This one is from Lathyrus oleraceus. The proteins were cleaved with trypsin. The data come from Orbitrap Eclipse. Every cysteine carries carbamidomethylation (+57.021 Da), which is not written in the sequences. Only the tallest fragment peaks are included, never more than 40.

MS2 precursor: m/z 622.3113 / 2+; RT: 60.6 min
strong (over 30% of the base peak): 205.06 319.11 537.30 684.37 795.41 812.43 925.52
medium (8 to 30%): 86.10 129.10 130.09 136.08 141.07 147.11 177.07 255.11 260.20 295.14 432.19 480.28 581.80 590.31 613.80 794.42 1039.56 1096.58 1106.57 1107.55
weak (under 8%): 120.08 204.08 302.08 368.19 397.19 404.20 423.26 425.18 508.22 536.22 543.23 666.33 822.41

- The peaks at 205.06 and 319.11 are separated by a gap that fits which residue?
  The residue matching the gap of 114.05 is asparagine (N), residue mass 114.04.

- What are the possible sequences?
  1. M[+15.9949]GNLQFGGYIK (99%)

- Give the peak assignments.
  y1 at 147.11; y2 at 260.20; y3 at 423.26; y4 at 480.28; y5 at 537.30; y6 at 684.37; y7 at 812.43; y8 at 925.52; y9 at 1039.56; y10 at 1096.58; b2 at 205.06; b3 at 319.11; b4 at 432.19; y1-H2O at 129.10; y1-NH3 at 130.09; y7-NH3 at 795.41; b2-CH4SO at 141.07; b3-CH4SO at 255.11; b3-NH3 at 302.08; b4-CH4SO at 368.19; b5-NH3 at 543.23; a2 at 177.07; a4 at 404.20; precursor-CH4SO++ at 590.31; precursor-NH3++ at 613.80; internal FGGY at 425.18; imm(L/I) at 86.10; imm(F) at 120.08; imm(Y) at 136.08

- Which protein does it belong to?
  Protein DETOXIFICATION (KIW84_020029, A0A9D4Y6A6, Pisum sativum), residues 374 to 384.

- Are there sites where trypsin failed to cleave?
  It has none.

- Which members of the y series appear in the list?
  y1, y2, y3, y4, y5, y6, y7, y8, y9 and y10.